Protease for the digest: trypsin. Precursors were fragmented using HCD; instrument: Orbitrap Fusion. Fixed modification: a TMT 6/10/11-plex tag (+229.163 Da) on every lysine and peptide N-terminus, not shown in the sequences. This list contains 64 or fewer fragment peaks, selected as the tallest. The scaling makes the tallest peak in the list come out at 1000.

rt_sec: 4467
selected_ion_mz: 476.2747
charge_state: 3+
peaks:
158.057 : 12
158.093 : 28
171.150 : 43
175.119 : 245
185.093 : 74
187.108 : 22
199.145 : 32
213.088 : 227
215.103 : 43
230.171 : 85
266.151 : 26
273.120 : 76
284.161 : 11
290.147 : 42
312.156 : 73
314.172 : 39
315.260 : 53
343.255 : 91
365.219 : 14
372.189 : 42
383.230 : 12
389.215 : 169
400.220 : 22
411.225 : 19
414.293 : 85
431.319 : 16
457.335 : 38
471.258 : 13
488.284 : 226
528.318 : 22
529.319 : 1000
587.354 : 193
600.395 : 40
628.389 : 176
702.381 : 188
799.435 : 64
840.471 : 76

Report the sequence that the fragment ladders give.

The precursor's neutral mass is 1425.802 Da, given m/z 476.2747 and charge 3+.

y ladder as read from the C-terminus, with water plus a proton (19.018) as the base:
y1 175.119: +156.101 = R
y2 290.147: +115.028 = D
y3 389.215: +99.068 = V
y4 488.284: +99.069 = V
y5 587.354: +99.070 = V
y6 702.381: +115.027 = D
y7 799.435: +97.054 = P
Last y ion to whole peptide (MH+): 627.37 = an open gap

b series (read from the N-terminus; start 1.007, a proton):
b1 343.255: +342.248 = L/I with the terminal +229.16
b2 414.293: +71.038 = A
b3 529.319: +115.026 = D
b4 628.389: +99.070 = V
b6 840.471: +212.082 = a gap that could be D + P

With a calculated mass of 1425.803 Da, IADVPDVVVDR is the matched peptide. Note that the steps do not separate L from I.

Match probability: 99%
Peaks accounted for:
158.093	y1-NH3
171.150	int(VV-CO)
175.119	y1
185.093	int(PD-CO)
187.108	int(DV-CO)
199.145	int(VV)
213.088	int(PD)
215.103	int(DV)
230.171	tag ion
273.120	y2-NH3
290.147	y2
312.156	int(DVP)
314.172	int(DVV)
315.260	a1
343.255	b1
372.189	y3-NH3
389.215	y3
400.220	y7++
411.225	int(VPDV)
414.293	b2
471.258	y4-NH3
488.284	y4
529.319	b3
587.354	y5
600.395	a4
628.389	b4
702.381	y6
799.435	y7
840.471	b6